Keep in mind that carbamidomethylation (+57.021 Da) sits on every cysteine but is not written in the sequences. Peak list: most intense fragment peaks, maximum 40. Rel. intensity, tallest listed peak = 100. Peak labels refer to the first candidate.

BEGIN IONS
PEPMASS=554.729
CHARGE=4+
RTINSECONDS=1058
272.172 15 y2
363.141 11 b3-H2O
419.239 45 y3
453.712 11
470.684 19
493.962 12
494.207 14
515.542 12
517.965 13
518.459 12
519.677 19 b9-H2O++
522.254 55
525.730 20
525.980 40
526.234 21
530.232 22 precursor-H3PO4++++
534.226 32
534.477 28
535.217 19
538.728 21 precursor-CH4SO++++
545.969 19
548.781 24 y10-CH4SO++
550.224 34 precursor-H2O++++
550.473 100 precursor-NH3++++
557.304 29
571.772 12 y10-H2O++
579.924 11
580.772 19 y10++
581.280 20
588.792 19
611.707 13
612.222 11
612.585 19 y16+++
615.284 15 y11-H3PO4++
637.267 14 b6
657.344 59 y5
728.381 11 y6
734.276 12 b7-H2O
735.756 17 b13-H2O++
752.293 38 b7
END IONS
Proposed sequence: ENHGQADHS(+79.97)PSM(+15.99)TATHFPR
How sure: 45%
Also possible: ENHGQADHSPS(+79.97)M(+15.99)TATHFPR [35%]; ENHGQADHSPSM(+15.99)T(+79.97)ATHFPR [15%]
The peaks do not settle the modification site.

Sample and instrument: The specimen is from Homo sapiens. Enzymatic digestion was performed using trypsin. The data come from autoflex.